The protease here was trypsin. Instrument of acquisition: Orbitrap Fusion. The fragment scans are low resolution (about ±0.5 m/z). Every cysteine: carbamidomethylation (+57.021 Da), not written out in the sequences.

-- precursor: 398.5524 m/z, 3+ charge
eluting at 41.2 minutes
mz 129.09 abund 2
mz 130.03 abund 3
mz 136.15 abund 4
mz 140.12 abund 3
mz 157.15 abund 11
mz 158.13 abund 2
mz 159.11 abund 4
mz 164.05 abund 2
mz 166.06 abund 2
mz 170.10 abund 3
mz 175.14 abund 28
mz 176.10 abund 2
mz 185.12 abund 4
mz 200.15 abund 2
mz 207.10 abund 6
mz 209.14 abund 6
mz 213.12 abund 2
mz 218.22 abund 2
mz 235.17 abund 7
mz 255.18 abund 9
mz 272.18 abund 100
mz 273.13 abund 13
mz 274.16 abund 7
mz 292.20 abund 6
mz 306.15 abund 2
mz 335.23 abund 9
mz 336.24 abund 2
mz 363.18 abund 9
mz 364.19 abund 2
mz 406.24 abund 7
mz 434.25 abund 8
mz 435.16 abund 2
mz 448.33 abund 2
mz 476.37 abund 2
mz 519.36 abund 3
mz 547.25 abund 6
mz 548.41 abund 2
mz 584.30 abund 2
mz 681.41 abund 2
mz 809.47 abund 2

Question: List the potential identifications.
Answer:
* IAGPHALFDPR (prob. 99%)

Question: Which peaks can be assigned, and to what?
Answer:
272.18: y(2)
175.14: y(1)
157.15: a(2) or y(1)-H2O
255.18: y(2)-NH3
547.25: b(6)
185.12: b(2)
476.37: b(5)
548.41: b(6) M+1

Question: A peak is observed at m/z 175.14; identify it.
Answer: Peak at m/z 175.14, assigned y(1): the last residue (R), charge 1+.

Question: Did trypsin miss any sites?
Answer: The peptide contains none.

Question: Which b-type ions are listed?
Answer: b2, b5 and b6.

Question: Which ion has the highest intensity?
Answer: That's y(2) at m/z 272.18, in other words the last 2 residues (PR), charge 1+.